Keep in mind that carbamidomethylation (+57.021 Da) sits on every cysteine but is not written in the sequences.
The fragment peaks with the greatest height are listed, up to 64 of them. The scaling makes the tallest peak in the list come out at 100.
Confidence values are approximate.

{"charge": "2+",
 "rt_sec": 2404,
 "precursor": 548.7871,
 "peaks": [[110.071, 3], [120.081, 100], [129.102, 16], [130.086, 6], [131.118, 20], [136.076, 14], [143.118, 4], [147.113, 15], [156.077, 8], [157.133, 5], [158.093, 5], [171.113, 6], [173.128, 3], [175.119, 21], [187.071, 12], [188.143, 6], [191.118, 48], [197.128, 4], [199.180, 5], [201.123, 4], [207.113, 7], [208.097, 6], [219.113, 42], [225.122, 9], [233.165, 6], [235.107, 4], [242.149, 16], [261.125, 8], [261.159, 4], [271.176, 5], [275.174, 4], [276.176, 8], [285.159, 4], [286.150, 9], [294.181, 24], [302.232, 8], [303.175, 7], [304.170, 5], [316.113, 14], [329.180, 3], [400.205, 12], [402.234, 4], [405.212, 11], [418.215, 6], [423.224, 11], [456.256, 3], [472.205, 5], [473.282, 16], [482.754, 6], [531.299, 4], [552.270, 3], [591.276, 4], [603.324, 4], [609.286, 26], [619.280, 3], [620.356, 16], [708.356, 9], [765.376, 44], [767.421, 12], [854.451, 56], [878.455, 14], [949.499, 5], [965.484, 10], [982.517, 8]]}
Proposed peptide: FAIGVGEEFK
Estimated confidence: 0.99
Could also be: nothing close
Modifications: none
Calculated monoisotopic mass: 1095.5601 Da
Cleavages seen: 9 of 9
Precursor neutral mass: 1095.560 Da
Stretches of unproven order: none
Explained peaks: 147.113: y1 | 294.181: y2 | 423.224: y3 | 552.270: y4 | 609.286: y5 | 708.356: y6 | 765.376: y7 | 878.455: y8 | 949.499: y9 | 219.113: b2 | 129.102: y1-18 | 130.086: y1-17 | 405.212: y3-18 | 591.276: y5-18 | 191.118: a2 | 143.118: IG-28 internal | 171.113: IG internal | 187.071: GE internal | 242.149: AIG internal | 316.113: GEE internal | 120.081: F immonium

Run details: Recorded for this sample: run type: standard. Fragmentation mode: HCD. These are synthetic peptides, not a digest.